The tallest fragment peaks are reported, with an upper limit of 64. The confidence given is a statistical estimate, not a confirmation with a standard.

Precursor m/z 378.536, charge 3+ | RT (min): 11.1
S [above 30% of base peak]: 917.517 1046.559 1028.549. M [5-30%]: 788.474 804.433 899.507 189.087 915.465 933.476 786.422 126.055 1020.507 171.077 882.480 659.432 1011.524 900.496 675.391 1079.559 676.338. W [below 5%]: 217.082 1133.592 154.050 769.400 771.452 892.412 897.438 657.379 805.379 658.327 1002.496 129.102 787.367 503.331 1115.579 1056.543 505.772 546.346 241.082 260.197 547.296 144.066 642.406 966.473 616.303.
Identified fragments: 260.197 [y(2)], 503.331 [y(4)], 659.432 [y(5)], 788.474 [y(6)], 917.517 [y(7)], 1046.559 [y(8)], 217.082 [b(2)], 1002.496 [b(8)], 642.406 [y(5)-NH3], 771.452 [y(6)-NH3], 899.507 [y(7)-H2O], 900.496 [y(7)-NH3], 1028.549 [y(8)-H2O], 189.087 [a(2)], 1133.592 [p]
Peptide: SEEERSRKI
Estimated confidence: 0.99
Elemental formula: C45H80N16O18; Monoisotopic mass: 1132.5836 Da; Species: Homo sapiens; Order taken from the database: S6-R7

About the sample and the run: Biological source: Homo sapiens. Conditions of this sample: material: primary tumor tissue (large intestine); clinical group: mucinous adenocarcinoma; extract: HLA class I peptides (W6/32 immunoprecipitation). Undigested sample; no protease applied. Mass spectrometer: Orbitrap Ascend.